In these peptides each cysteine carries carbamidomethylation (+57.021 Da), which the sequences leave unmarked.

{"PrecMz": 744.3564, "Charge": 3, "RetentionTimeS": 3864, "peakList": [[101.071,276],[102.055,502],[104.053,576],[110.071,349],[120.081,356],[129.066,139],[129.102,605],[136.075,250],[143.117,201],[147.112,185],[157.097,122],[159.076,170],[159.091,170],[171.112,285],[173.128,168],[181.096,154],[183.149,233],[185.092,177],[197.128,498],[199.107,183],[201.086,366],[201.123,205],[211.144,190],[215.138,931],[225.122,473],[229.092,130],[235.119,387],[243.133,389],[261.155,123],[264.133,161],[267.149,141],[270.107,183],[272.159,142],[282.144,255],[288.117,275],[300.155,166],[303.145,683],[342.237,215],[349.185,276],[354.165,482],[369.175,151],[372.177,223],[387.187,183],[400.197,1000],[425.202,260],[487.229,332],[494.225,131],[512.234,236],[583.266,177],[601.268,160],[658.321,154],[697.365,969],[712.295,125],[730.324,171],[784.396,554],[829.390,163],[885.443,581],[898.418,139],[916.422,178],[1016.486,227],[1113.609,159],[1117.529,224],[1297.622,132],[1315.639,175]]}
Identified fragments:
303.145: y2 +HF
400.197: y3 +P
487.229: y4 +S
697.365: y6 +PI
349.185: y6 2+
784.396: y7 +S
885.443: y8 +T
1016.486: y9 +M
1117.529: y10 +T
1315.639: y12 +PT
658.321: y12 2+
243.133: b2 +EI
372.177: b3 +E
730.324: b7
829.390: b8 +V
916.422: b9 +S
1297.622: y12-H2O
225.122: b2-H2O
354.165: b3-H2O
425.202: b4-H2O
512.234: b5-H2O
583.266: b6-H2O
898.418: b9-H2O
102.055: a1
215.138: a2
157.097: int(SP-CO)
159.076: int(AS)
171.112: int(PT-CO)
173.128: int(IS-CO)
181.096: int(PT-H2O)
183.149: int(PI-CO)
185.092: int(SP)
199.107: int(PT)
201.086: int(EA)
201.123: int(IS)
211.144: int(PI)
235.119: int(PH)
270.107: int(EAS-H2O)
282.144: int(AEV-H2O)
288.117: int(EAS)
300.155: int(AEV)
387.187: int(SAEV)
104.053: immonium M
110.071: immonium H
120.081: immonium F
Suggested sequence: EIEASAEVSPTTMTSPISPHF (near certain)
Chemical formula: C97H151N23O35S; Theoretical neutral mass: 2230.0464 Da; Share of listed intensity explained: 79%; Cleavages seen: 13 of 20; Source protein: Acrosin-binding protein (ACRBP, Q8NEB7); Protein's organism: Homo sapiens; Observed mass: 2230.047 Da

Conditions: Taxon: Homo sapiens. Conditions of this sample: material: ejaculated spermatozoa. How were the ions fragmented? By HCD.